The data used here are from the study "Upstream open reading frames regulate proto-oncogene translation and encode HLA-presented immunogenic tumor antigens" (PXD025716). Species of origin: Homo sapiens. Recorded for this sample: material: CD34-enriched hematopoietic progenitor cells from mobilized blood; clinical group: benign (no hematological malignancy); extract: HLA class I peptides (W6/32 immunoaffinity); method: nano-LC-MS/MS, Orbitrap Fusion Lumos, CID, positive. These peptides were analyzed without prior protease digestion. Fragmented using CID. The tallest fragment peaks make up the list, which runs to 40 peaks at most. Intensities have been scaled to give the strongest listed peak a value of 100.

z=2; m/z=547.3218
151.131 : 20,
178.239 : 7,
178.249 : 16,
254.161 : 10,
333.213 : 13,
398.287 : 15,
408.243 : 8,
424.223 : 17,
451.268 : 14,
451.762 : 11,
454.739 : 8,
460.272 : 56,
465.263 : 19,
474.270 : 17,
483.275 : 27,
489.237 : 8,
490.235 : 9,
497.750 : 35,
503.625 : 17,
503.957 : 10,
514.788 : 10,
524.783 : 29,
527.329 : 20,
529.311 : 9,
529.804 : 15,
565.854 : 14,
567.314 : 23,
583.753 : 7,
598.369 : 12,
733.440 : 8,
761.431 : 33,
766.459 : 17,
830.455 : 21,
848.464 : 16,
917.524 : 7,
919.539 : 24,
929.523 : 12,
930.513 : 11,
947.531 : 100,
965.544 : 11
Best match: RLKEAYSVK [99%]
Modified residues: none
Elemental formula: C49H84N14O14
Monoisotopic mass: 1092.6291 Da
Error: -0.1 ppm
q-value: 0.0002
Organism: Homo sapiens
Neutral mass: 1092.629 Da
Order taken from the database: R1-K3
Peak identities: y3+ = 333.213; b3+ = 398.287; y8-H2O++ = 460.272; b8-H2O++ = 465.263; b8++ = 474.270; b4+ = 527.329; y5+ = 567.314; b5+ = 598.369; a6+ = 733.440; b6+ = 761.431; b7-H2O+ = 830.455; b7+ = 848.464; a8+ = 919.539; b8-H2O+ = 929.523; b8-NH3+ = 930.513; b8+ = 947.531